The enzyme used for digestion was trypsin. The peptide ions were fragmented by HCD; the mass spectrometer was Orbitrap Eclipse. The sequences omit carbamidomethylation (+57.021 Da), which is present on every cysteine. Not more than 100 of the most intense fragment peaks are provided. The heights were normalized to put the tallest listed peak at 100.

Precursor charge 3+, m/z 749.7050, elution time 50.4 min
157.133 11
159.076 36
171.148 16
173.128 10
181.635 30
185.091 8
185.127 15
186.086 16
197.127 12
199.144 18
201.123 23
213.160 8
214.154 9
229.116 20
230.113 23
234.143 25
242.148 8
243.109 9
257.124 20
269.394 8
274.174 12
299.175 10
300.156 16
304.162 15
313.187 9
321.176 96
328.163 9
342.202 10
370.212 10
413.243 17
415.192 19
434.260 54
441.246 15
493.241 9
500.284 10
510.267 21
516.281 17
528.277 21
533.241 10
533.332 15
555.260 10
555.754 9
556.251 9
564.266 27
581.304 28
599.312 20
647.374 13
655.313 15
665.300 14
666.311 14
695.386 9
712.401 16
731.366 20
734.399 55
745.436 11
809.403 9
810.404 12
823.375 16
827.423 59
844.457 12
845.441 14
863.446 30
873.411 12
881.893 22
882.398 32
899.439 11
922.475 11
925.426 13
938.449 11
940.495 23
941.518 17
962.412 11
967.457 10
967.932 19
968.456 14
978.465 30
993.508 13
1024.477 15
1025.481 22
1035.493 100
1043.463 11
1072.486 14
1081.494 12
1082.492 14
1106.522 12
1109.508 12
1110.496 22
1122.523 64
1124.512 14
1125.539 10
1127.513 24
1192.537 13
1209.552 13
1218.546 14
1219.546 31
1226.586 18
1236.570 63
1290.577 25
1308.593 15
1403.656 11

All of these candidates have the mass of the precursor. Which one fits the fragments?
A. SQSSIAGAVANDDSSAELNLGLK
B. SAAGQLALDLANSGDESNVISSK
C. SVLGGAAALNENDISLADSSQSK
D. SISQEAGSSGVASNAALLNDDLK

Which one? B, SAAGQLALDLANSGDESNVISSK.

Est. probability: 99%
Peak identities: 157.133 = internal-LA-CO, 159.076 = b2, 173.128 = internal-IS-CO, 185.127 = internal-LA, 186.086 = internal-GQ, 201.123 = internal-IS, 213.160 = internal-VI, 214.154 = internal-QL-CO, 229.116 = internal-LD, 230.113 = b3, 234.143 = y2, 242.148 = internal-QL, 257.124 = internal-AGQ, 300.156 = internal-ALD, 313.187 = internal-QLA, 321.176 = y3, 328.163 = internal-AAGQ, 342.202 = internal-LDL, 415.192 = b5, 434.260 = y4, 500.284 = a6, 510.267 = b6-H2O, 528.277 = b6, 533.332 = y5, 581.304 = b7-H2O, 599.312 = b7, 647.374 = y6, 712.401 = b8, 734.399 = y7, 809.403 = b9-H2O, 810.404 = b9-NH3, 827.423 = b9, 845.441 = y8-H2O, 863.446 = y8, 940.495 = b10, 978.465 = y9, 1035.493 = y10, 1122.523 = y11, 1218.546 = y12-H2O, 1219.546 = y12-NH3, 1236.570 = y12, 1290.577 = y13-NH3, 1403.656 = y14-NH3